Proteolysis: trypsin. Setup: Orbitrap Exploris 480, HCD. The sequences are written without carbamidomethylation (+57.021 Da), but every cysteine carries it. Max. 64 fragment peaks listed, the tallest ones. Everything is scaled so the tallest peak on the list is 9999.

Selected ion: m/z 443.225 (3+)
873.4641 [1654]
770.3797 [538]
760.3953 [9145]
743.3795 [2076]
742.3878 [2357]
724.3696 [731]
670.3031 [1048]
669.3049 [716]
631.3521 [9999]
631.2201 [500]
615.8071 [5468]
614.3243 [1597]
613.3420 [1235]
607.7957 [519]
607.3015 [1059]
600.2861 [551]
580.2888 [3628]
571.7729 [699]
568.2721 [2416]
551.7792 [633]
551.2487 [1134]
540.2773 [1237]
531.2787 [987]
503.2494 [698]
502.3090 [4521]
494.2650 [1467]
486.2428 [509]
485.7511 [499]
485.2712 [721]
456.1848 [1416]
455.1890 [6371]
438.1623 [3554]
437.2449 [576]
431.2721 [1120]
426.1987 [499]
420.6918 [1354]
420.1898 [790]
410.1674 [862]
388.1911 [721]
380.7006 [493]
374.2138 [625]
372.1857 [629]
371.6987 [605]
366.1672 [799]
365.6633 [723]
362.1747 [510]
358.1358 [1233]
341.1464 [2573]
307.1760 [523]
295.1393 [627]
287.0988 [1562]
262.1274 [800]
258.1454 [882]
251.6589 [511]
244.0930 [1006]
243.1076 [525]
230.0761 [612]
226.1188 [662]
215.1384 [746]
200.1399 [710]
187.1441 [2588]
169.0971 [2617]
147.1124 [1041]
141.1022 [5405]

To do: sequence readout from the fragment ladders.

The precursor appears at m/z 443.225 with charge 3+; its neutral mass is 1326.653 Da.

The y series is read from the C-terminus and starts from water plus a proton (19.018):
y1 147.1124: +128.0946 = K
y3 431.2721: +284.1597 = a mass that would fit Q + R
y4 502.3090: +71.0369 = A
y5 631.3521: +129.0431 = E
y6 760.3953: +129.0432 = E
From the final y ion to the full peptide (MH+): 567.27 = a stretch that the mass alone does not identify

With a proton (1.007) as the starting point, the b ladder from the N-terminus reads:
b2 169.0971: +168.0898 = a mass that would fit A + P
b3 226.1188: +57.0217 = G
b4 341.1464: +115.0276 = D
b5 455.1890: +114.0426 = N
b6 568.2721: +113.0831 = L/I

Putting the steps together: [168.0898]GDNLEEA[284.1597]K. This is not a full sequence. L stands for leucine or isoleucine, which have the same mass.

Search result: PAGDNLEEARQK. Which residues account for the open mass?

PA weighs 168.090, for the gap of 168.0898.
RQ weighs 284.160, for the gap of 284.1597.
Peptide mass: 1326.653 Da (calculated).

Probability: 99%
Peaks accounted for:
141.1022 → a2
147.1124 → y1
169.0971 → b2
226.1188 → b3
230.0761 → int DN
244.0930 → int AGD
251.6589 → y4^2+
258.1454 → y2-NH3
287.0988 → int GDN
307.1760 → y5-H2O^2+
341.1464 → b4
358.1358 → int AGDN
371.6987 → y6-H2O^2+
372.1857 → y6-NH3^2+
380.7006 → y6^2+
431.2721 → y3
437.2449 → y7^2+
438.1623 → b5-NH3
455.1890 → b5
485.7511 → y8-NH3^2+
494.2650 → y8^2+
502.3090 → y4
540.2773 → a6
551.2487 → b6-NH3
551.7792 → y9^2+
568.2721 → b6
571.7729 → y10-NH3^2+
580.2888 → y10^2+
613.3420 → y5-H2O
614.3243 → y5-NH3
615.8071 → y11^2+
631.3521 → y5
742.3878 → y6-H2O
760.3953 → y6